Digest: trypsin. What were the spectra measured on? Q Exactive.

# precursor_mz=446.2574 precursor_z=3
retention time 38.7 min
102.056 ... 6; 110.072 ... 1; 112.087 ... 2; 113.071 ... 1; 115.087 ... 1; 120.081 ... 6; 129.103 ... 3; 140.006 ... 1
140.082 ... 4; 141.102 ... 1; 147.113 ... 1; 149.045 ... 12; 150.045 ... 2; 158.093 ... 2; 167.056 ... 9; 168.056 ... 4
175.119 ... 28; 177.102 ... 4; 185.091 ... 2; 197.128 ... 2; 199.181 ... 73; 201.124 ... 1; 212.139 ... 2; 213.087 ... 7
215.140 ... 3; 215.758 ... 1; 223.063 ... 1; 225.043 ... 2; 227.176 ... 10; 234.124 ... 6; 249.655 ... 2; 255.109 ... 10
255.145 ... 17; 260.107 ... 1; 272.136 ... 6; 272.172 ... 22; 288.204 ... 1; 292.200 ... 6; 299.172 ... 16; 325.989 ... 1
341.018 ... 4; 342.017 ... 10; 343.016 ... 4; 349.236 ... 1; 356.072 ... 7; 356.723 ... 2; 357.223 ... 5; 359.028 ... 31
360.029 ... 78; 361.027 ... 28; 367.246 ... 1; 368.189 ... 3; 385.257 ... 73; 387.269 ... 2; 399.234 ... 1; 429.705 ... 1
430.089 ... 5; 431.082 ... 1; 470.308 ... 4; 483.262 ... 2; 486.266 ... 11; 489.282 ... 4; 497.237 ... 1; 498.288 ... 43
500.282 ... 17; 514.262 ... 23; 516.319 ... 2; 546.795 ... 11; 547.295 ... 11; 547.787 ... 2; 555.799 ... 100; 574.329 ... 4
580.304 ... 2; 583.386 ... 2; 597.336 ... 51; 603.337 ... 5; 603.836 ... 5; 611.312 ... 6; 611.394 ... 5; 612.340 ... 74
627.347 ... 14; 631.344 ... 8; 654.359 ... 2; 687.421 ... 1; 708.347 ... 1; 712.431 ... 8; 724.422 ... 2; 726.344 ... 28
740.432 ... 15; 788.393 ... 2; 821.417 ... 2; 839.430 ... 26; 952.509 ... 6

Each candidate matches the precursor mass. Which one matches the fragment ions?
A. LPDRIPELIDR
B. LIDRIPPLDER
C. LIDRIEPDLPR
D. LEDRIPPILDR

Candidate C.

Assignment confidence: 99%
Interpreted peaks:
mz,ion
175.119,y(1)
272.172,y(2)
385.257,y(3)
500.282,y(4)
597.336,y(5)
299.172,y(5)(2+)
498.288,y(8)(2+)
555.799,y(9)(2+)
612.340,y(10)(2+)
227.176,b(2)
249.655,b(4)(2+)
611.394,b(5)
740.432,b(6)
952.509,b(8)
158.093,y(1)-17
255.145,y(2)-17
367.246,y(3)-18
483.262,y(4)-17
580.304,y(5)-17
489.282,y(8)-18(2+)
546.795,y(9)-18(2+)
603.337,y(10)-18(2+)
199.181,a(2)
712.431,a(6)
185.091,internal PD-28
213.087,internal PD
272.136,internal DR
399.234,internal RIE
514.262,internal DRIE
102.056,immonium E
112.087,immonium R-17
547.295,y(9)-18(2+)+i
603.836,y(10)-18(2+)+i